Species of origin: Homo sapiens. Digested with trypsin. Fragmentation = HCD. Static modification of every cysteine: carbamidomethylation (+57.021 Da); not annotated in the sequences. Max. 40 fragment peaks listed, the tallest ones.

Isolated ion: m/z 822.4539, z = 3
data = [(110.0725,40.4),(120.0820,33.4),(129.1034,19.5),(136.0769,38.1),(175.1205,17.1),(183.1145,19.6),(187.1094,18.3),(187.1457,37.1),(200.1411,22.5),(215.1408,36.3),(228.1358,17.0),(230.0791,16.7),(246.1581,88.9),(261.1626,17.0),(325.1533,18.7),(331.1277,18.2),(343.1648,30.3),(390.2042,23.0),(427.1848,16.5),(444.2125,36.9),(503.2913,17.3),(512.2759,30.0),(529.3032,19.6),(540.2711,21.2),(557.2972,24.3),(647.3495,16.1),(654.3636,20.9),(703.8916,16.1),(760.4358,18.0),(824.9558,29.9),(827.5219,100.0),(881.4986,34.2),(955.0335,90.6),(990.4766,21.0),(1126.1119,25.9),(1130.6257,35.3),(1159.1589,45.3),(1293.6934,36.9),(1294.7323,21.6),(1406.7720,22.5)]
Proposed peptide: LTDNIFLEILYSTDPKLKDAR, 0.99
Chemical formula: C112H181N27O35
Precursor mass error: +7.5 ppm
Bonds covered: 12 of 20
Order not shown by the fragments: L1-T2, D3-N4, S12-D14, P15-D19
Fragment assignments: [(827.5219, "y7"), (955.0335, "y16++"), (246.1581, "y2"), (136.0769, "imm Y"), (187.1457, "a2"), (444.2125, "b4"), (1293.6934, "y11"), (215.1408, "b2"), (1130.6257, "y10"), (881.4986, "y15++"), (120.0820, "imm F"), (343.1648, "internal DNI"), (824.9558, "y14++"), (1126.1119, "y19++"), (557.2972, "b5"), (390.2042, "internal FLE"), (1406.7720, "y12"), (200.1411, "internal NI-CO"), (540.2711, "b5-NH3"), (529.3032, "a5"), (331.1277, "internal TDN"), (760.4358, "y13++"), (503.2913, "internal IFLE"), (175.1205, "y1"), (228.1358, "internal NI"), (261.1626, "internal IF"), (230.0791, "internal DN"), (427.1848, "b4-NH3"), (703.8916, "y12++"), (647.3495, "y11++")]